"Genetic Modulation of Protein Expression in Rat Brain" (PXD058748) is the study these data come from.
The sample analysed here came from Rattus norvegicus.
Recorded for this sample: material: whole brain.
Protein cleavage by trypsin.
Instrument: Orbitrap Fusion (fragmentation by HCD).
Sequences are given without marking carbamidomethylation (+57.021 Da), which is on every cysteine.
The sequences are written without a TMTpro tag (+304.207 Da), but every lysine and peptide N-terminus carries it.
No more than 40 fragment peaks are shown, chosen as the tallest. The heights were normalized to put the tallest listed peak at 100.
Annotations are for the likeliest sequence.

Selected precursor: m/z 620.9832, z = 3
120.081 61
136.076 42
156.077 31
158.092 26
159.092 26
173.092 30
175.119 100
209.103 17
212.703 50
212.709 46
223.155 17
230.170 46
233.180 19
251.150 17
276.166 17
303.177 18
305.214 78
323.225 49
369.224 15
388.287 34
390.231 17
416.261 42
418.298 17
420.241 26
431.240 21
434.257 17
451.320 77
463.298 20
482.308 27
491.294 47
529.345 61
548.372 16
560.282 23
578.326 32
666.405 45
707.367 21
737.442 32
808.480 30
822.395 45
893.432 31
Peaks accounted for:
ion	m/z
y1-NH3	158.092
immonium W	159.092
y1	175.119
internal AH	209.103
internal HL-CO	223.155
internal HL	251.150
y2	303.177
whole tag	305.214
y6++	369.224
y3	416.261
a1	463.298
b1	491.294
y4	529.345
b2	578.326
y5	666.405
b3	707.367
y6	737.442
y7	808.480
b4	822.395
b5	893.432
Best hit: WSEDACAAHLIQR (prob. 0.99)
Chemical formula: C74[13C]7H126N22[15N]2O24S
Calculated mass: 1859.9273 Da
Precursor error: +0.2 ppm
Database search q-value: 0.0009
Observed mass: 1859.928 Da
Residues whose order the peaks leave open: none